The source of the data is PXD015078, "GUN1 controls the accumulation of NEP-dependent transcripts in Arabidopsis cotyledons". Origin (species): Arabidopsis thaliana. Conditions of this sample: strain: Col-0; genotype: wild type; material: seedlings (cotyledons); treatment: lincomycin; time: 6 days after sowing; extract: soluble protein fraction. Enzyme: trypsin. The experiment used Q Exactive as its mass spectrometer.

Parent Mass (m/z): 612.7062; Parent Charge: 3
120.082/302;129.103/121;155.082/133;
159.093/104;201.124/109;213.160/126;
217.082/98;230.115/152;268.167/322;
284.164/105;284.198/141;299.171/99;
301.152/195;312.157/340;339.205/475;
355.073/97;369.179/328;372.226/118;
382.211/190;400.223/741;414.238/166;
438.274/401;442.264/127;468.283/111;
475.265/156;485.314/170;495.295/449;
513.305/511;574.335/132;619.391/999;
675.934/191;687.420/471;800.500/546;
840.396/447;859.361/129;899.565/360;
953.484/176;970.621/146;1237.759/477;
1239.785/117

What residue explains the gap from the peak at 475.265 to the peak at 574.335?
They sit 99.070 apart, and that matches valine (V) (residue mass 99.068).

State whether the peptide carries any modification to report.
Negative.

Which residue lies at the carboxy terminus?
K = lysine.

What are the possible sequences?
1. ESIGVIPGLAVILVGDRK (prob. 0.99)

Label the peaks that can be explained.
y_1-H2O	129.103
internal-PG	155.082
internal-SI	201.124
internal-VI	213.160
b_2	217.082
internal-IPG	268.167
internal-LAV	284.198
b_3-H2O	312.157
internal-PGLA	339.205
b_4-H2O	369.179
y_3-H2O	400.223
internal-PGLAV	438.274
y_4	475.265
y_5	574.335
y_12^2	619.391
y_13^2	675.934
y_6	687.420
y_7	800.500
y_8	899.565
y_9	970.621
y_12	1237.759

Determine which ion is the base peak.
m/z 619.391 represents y_12^2, namely the last 12 residues (PGLAVILVGDRK), charge 2+.

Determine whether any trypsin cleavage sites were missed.
The sequence shows 1: after R17.